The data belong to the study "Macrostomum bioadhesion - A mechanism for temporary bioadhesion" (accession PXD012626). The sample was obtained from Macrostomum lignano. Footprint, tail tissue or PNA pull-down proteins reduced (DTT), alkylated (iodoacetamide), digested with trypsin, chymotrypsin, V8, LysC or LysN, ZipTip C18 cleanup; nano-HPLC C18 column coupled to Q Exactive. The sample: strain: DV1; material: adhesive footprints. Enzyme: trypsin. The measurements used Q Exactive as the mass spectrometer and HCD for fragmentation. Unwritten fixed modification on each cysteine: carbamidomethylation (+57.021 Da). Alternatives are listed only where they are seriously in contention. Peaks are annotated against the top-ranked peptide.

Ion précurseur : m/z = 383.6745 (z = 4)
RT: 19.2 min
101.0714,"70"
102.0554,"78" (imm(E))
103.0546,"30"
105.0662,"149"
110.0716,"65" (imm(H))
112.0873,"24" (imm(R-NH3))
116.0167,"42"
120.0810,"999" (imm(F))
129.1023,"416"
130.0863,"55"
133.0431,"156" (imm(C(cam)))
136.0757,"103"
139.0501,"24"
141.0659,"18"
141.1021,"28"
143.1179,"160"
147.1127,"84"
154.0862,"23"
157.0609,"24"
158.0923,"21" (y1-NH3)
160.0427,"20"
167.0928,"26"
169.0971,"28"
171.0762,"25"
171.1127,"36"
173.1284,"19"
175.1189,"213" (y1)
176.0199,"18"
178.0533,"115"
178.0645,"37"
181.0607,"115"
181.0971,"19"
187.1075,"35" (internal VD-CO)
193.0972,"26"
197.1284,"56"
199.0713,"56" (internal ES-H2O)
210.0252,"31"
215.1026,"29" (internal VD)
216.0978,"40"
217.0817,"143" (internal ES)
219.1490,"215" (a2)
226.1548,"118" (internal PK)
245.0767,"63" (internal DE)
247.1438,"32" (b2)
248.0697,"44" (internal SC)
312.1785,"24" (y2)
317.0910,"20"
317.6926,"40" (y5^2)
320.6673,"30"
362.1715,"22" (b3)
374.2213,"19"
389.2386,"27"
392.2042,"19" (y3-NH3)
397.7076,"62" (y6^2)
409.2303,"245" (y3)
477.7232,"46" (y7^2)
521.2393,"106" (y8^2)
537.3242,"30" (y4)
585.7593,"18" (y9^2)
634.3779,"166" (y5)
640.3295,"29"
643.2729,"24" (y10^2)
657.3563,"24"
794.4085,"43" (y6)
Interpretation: FVDESCCPKPHR (very strong, 99%)
PTMs: only the fixed ones
Chemical formula: C64H98N20O20S2
Theoretical neutral mass: 1530.6708 Da
Bonds covered: 10 of 11
Precursor neutral mass: 1530.669 Da
Residues whose order the peaks leave open: F1-V2